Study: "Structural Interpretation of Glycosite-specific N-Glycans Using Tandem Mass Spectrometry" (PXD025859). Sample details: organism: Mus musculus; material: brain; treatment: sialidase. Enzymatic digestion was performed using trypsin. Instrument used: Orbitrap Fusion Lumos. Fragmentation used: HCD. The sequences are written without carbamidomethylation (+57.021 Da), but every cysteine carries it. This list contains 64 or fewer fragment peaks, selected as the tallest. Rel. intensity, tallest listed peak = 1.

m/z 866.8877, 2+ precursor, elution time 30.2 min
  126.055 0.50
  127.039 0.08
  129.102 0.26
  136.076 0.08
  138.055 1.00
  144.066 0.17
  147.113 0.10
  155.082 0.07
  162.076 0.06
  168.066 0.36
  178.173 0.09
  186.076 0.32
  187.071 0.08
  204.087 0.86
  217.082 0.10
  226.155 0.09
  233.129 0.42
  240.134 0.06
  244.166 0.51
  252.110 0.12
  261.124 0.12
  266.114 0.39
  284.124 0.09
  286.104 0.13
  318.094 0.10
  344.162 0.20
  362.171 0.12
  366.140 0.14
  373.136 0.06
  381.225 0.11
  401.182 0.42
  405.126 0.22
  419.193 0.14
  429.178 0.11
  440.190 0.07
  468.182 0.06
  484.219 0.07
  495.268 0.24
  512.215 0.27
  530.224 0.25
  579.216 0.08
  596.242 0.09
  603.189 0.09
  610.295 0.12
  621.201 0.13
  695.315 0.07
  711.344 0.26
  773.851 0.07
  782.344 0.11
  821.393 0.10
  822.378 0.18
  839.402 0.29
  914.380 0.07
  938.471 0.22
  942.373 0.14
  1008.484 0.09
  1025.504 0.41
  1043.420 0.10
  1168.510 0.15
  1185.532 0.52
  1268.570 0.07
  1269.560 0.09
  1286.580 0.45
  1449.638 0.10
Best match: EGPYTCSVQTDNHPK (99%)
Error: +5.0 ppm
Share of listed intensity explained: 54%
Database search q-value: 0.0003
Precursor neutral mass: 1731.761 Da
Peptide ends: one end was not made by the enzyme
Fragment annotation:
| m/z | ion |
|---|---|
| 129.10 | y1-H2O |
| 136.08 | Imm-Y |
| 147.11 | y1 |
| 155.08 | GP internal |
| 187.07 | b2 |
| 217.08 | TD internal |
| 226.16 | y2-H2O |
| 233.13 | PY-CO internal |
| 244.17 | y2 |
| 252.11 | NH internal |
| 261.12 | PY internal |
| 266.11 | b3-H2O |
| 284.12 | b3 |
| 344.16 | PYT-H2O internal |
| 362.17 | PYT internal |
| 381.23 | y3 |
| 419.19 | GPYT internal |
| 429.18 | b4-H2O |
| 468.18 | TDNH internal |
| 495.27 | y4 |
| 530.22 | b5-H2O |
| 610.30 | y5 |
| 711.34 | y6 |
| 773.85 | y13++ |
| 821.39 | y7-H2O |
| 822.38 | y7-NH3 |
| 839.40 | y7 |
| 938.47 | y8 |
| 1008.48 | y9-NH3 |
| 1025.50 | y9 |
| 1168.51 | y10-NH3 |
| 1185.53 | y10 |
| 1268.57 | y11-H2O |
| 1269.56 | y11-NH3 |
| 1286.58 | y11 |
| 1449.64 | y12 |